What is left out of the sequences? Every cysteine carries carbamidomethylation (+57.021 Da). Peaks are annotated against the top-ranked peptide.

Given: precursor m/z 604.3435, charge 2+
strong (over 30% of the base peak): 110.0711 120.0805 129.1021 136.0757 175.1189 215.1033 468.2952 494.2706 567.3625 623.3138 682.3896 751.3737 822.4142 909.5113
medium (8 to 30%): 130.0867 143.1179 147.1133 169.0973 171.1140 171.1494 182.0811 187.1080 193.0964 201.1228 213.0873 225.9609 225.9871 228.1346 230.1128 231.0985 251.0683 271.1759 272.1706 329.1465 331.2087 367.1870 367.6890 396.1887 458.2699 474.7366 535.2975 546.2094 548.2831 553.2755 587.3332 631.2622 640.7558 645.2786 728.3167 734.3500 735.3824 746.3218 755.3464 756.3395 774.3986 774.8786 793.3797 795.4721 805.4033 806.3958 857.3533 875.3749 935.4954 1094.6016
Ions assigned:
mz,ion
682.39,y6
468.30,y4
175.12,y1
623.31,b7-18
567.36,y5
909.51,y8
1094.60,y11
396.19,b5-17
228.13,b3
795.47,y7
272.17,y2
143.12,a2
171.11,b2
Ranking:
#1 LGGANLDVPVPR - near certain, 99%
Formula: C53H90N16O16; Theoretical neutral mass: 1206.6721 Da; Intensity explained: 30%; Backbone bonds with an ion: 10 of 11; Precursor neutral mass: 1206.672 Da
Probable co-eluting peptide: VDATEETELAQEYGVR/3 at m/z 603.95, with b2 215.10, y3 331.21, y4 494.27, b6 645.28, b7 746.32, y6 751.37, y7 822.41, y8 935.50

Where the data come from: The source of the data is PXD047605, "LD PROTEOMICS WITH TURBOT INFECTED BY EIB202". The biological material was derived from Scophthalmus maximus. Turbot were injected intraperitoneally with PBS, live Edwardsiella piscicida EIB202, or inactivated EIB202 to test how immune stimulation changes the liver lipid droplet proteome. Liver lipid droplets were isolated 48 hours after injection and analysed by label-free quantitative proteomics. Liver homogenised in sucrose buffer, lipid droplets purified by ultracentrifugation and washing, proteins extracted; 4D label-free LC-MS/MS on Q Exactive HF. Conditions of this sample: material: liver lipid droplets; time: 48 hours post-injection; treatment: PBS injection (control). Proteins were cut into peptides with trypsin. Precursors were fragmented using HCD; instrument: Q Exactive HF.